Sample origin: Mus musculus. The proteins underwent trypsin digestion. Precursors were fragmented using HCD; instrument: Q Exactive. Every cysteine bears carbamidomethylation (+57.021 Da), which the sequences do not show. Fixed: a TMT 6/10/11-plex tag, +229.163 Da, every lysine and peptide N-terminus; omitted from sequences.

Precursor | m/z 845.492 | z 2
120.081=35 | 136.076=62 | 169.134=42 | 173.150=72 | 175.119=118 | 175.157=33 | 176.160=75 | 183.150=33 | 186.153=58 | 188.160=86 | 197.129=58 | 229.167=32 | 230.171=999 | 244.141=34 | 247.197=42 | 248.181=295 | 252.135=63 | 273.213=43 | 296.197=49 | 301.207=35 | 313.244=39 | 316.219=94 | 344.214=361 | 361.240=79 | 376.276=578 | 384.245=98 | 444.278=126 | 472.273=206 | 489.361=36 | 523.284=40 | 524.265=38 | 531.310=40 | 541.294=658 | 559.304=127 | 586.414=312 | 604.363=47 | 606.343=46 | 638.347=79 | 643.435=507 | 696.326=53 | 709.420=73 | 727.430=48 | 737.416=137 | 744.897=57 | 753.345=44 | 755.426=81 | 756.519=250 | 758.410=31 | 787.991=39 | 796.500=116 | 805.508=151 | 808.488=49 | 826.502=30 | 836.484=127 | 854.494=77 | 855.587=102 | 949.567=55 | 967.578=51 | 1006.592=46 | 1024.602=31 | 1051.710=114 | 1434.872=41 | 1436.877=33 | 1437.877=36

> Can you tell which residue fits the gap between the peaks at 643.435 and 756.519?
Gap 113.084: leucine or isoleucine (L/I), residue mass 113.084.

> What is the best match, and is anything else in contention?
NQS(ph)PVVLGPIK
P(correct): 0.99

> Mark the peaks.
230.17 intact tag; 541.29 b3-H3PO4; 376.28 y1; 643.44 y4; 344.21 b1; 586.41 y3; 756.52 y5; 472.27 b2; 737.42 b5-H3PO4; 836.48 precursor-H2O(2+); 444.28 a2; 796.50 precursor-H3PO4(2+); 1051.71 y8; 855.59 y6; 316.22 a1; 638.35 b4-H3PO4; 197.13 int. PV; 949.57 b7-H3PO4; 296.20 int. PVV; 1006.59 b8-H3PO4; 169.13 int. PV-CO; 489.36 y2

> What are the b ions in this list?
b1 and b2.

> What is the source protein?
Microtubule-associated protein 6 (Map6, Q7TSJ2), residues 830 to 840.

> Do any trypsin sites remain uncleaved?
Zero.

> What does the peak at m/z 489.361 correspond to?
The peak at m/z 489.361 belongs to y2, i.e. the last 2 residues (IK), charge 1+.